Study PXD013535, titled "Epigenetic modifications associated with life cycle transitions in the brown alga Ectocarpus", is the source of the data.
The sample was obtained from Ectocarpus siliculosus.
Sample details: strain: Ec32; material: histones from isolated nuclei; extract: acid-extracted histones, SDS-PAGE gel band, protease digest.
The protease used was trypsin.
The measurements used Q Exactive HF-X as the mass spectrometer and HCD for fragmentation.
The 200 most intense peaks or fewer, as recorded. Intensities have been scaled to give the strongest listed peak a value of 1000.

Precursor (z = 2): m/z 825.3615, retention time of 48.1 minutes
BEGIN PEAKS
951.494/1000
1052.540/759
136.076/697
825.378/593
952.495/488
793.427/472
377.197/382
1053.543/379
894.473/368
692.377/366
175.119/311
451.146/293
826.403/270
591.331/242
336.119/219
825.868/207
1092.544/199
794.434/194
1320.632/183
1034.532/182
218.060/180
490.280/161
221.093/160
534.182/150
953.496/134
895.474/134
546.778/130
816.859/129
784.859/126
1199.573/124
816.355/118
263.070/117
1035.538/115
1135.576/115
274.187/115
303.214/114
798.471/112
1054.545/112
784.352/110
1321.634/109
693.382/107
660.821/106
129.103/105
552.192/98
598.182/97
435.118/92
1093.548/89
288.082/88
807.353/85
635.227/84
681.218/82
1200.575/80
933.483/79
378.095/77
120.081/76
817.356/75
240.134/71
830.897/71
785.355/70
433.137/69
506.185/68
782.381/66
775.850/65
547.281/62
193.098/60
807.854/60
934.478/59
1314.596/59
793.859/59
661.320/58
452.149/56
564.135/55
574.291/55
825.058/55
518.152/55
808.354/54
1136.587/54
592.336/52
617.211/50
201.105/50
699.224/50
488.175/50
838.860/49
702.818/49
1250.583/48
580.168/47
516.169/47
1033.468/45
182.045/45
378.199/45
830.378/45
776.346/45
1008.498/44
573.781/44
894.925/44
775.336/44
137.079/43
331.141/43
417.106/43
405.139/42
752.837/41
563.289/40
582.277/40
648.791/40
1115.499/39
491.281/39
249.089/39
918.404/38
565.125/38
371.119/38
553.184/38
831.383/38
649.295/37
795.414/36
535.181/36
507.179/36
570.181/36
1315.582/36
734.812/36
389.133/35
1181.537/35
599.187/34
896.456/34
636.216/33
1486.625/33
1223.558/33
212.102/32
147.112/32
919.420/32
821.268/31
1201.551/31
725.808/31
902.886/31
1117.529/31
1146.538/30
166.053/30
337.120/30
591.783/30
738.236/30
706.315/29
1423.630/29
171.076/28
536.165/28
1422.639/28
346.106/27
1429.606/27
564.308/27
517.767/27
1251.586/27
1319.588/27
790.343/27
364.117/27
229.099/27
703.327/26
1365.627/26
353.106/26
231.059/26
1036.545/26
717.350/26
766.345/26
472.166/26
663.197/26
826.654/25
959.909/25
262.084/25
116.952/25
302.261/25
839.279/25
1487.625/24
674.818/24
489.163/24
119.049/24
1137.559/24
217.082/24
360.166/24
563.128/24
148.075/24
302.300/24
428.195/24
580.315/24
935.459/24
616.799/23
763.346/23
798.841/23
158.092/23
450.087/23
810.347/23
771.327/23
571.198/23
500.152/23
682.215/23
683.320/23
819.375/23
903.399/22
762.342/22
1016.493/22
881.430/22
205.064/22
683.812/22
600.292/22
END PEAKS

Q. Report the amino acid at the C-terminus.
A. R = arginine.

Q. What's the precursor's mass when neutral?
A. Mass (neutral) 1648.708 Da, computed as (m/z − 1.00728) × 2.

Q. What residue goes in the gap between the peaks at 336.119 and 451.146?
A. Measured gap 115.027 versus residue mass 115.027: a match to aspartate (D).

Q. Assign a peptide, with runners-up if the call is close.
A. {"YGDDM(ox)TGTTTTLCVR": "99%"}

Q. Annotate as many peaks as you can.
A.
ion	m/z
y1	175.119
y2	274.187
y3	377.197
y4	490.280
y5	591.331
y6	692.377
y7	793.427
y8	894.473
y9	951.494
y10	1052.540
y11	1199.573
y11^2	600.292
y12	1314.596
b2	221.093
b3	336.119
b4	451.146
b5	598.182
b6	699.224
y1-NH3	158.092
y3-NH3	360.166
y9-H2O	933.483
y10-H2O	1034.532
y10-H2O^2	517.767
y11-CH4SO	1135.576
y11-NH3^2	591.783
y13-CH4SO	1365.627
y13-H2O^2	706.315
b4-H2O	433.137
b5-CH4SO	534.182
b5-H2O	580.168
b6-CH4SO	635.227
b6-H2O	681.218
b7-H2O	738.236
a2	193.098
prec-H2O^2	816.355
int(M(ox)T)	249.089
int(DM(ox))	263.070
int(GDD)	288.082
int(DM(ox)T-H2O)	346.106
int(DM(ox)T)	364.117
int(DDM(ox))	378.095
int(GDDM(ox))	435.118
Y immonium	136.076
Y immonium isotope	137.079
b3 isotope	337.120
y3 isotope	378.199
b4 isotope	452.149
y4 isotope	491.281
b5-CH4SO isotope	535.181
y5 isotope	592.336
b5 isotope	599.187
y6 isotope	693.382
y7 isotope	794.434
prec-H2O^2 isotope	816.859
prec-H2O^2 2nd isotope	817.356
y8 isotope	895.474
y9 isotope	952.495
y9 2nd isotope	953.496
y10-H2O isotope	1035.538
y10-H2O 2nd isotope	1036.545
y10 isotope	1053.543
y10 2nd isotope	1054.545
y11-CH4SO isotope	1136.587
y11 isotope	1200.575

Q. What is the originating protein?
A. ferredoxin--NADP(+) reductase (Esi_0112_0005, D8LCX8), residues 168 to 182.

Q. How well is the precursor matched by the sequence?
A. That is an error of +0.7 ppm, since the calculated m/z is 825.3609.

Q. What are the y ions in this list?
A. y1, y2, y3, y4, y5, y6, y7, y8, y9, y10, y11 and y12.

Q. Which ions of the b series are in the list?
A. b2, b3, b4, b5 and b6.